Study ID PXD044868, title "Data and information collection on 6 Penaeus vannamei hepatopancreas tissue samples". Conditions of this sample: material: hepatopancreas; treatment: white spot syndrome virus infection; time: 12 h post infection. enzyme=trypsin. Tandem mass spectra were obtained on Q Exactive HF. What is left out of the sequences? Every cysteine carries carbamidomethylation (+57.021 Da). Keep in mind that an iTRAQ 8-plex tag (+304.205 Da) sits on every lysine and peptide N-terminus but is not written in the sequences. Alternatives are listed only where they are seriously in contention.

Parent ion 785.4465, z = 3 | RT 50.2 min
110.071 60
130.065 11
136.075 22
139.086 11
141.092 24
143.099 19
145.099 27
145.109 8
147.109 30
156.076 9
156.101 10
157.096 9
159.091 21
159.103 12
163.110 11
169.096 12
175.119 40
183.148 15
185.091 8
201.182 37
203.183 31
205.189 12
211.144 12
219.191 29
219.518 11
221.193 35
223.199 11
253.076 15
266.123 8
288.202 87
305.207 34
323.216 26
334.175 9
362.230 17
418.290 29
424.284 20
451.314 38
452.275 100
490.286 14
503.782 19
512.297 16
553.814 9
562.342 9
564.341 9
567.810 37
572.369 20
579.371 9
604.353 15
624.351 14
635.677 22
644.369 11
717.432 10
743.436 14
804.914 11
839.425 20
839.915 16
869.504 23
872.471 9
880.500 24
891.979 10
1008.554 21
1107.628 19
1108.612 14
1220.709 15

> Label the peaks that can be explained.
175.119 y1
288.202 y2
644.369 y5
743.436 y6
880.500 y7
1008.554 y8
1107.628 y9
1220.709 y10
891.979 y15^2
362.230 b1
572.369 b3
869.504 b6
503.782 b7^2
567.810 b8^2
624.351 b9^2
110.071 imm(H)

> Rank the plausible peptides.
GPLPAEHQIVQHVLNEIR, 0.99